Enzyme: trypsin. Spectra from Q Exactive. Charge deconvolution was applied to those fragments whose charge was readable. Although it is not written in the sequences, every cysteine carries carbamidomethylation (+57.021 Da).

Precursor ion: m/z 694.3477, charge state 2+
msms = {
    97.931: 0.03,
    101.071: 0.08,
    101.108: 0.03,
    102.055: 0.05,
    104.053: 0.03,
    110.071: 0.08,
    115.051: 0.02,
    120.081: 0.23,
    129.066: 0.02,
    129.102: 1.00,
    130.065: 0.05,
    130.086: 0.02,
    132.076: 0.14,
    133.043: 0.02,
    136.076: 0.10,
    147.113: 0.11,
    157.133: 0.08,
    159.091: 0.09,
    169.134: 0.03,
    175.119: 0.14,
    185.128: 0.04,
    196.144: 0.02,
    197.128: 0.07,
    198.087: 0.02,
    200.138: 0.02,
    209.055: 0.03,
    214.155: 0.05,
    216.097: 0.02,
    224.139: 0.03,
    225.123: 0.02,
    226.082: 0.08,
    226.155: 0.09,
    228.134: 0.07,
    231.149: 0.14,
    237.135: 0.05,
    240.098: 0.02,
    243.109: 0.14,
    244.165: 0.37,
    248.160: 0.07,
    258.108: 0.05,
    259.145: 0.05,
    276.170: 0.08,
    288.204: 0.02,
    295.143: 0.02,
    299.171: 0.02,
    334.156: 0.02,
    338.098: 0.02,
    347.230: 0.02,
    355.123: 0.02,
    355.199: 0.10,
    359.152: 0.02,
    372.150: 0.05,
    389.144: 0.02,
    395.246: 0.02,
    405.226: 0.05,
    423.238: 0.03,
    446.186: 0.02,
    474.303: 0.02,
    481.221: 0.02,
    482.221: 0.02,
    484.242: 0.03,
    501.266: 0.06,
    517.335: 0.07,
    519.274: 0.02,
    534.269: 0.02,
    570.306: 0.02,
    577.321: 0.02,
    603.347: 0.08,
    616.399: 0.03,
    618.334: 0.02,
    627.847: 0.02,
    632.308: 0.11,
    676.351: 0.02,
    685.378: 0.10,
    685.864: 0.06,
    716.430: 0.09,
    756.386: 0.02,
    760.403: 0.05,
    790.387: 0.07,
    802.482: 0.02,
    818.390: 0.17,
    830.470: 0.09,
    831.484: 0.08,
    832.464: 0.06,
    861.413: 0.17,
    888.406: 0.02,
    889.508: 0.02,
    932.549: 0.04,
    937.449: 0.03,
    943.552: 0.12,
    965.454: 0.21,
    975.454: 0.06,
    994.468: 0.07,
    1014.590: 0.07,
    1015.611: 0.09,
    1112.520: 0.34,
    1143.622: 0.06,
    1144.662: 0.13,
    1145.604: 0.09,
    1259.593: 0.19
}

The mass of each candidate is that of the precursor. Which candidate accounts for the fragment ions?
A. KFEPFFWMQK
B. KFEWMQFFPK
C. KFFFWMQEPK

KFFFWMQEPK (C). The b and y ion matches total 4 for A, 5 for B and 12 for C.

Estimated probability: 0.99
Annotation: 101.071: imm Q | 101.108: a1 | 102.055: imm E | 104.053: imm M | 120.081: imm F | 129.102: y1-H2O | 130.086: y1-NH3 | 147.113: y1 | 159.091: imm W | 226.155: y2-H2O | 244.165: y2 | 259.145: b2-NH3 | 276.170: b2 | 355.199: y3-H2O | 395.246: a3 | 405.226: b3-H2O | 423.238: b3 | 446.186: int. WMQ | 481.221: int. FFW | 484.242: y4-NH3 | 501.266: y4 | 570.306: b4 | 632.308: y5 | 756.386: b5 | 818.390: y6 | 965.454: y7 | 1112.520: y8 | 1259.593: y9